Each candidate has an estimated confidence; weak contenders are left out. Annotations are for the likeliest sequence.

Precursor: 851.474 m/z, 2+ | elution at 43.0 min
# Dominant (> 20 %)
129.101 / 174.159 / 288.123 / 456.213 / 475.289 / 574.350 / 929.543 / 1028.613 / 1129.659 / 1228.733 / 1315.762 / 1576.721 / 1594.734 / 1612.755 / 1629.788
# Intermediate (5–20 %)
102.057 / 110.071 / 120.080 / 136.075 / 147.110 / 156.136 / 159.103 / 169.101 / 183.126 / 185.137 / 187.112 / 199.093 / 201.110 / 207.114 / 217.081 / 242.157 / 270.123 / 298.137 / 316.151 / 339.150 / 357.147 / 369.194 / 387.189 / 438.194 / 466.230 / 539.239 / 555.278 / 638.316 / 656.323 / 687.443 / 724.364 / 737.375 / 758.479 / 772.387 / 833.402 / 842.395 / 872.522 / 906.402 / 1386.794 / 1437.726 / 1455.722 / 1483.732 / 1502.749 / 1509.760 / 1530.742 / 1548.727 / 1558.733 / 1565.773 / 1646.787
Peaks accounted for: y4 at 475.289, y6 +IV at 687.443, y7 +A at 758.479, y8 +N at 872.522, y9 +G at 929.543, y10 +V at 1028.613, y11 +T at 1129.659, y12 +V at 1228.733, y13 +S at 1315.762, y14 +A at 1386.794, b3 +VSE at 316.151, b4 +A at 387.189, y1-H2O at 129.101, b3-H2O at 298.137, b5-H2O at 456.213, b6-H2O at 555.278, b7-H2O at 656.323, int SE at 217.081, E immonium at 102.057
Proposed sequence: VSEASVTVGNAIVSQIK [confident]
PTMs: none; Molecular formula: C73H128N20O26; Bonds covered: 10 of 16; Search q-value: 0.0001; Measured neutral mass: 1700.933 Da; Order not fixed by the main ion series: V1-E3, I12-V13, S14-K17

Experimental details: The peptides come from proteins digested with trypsin.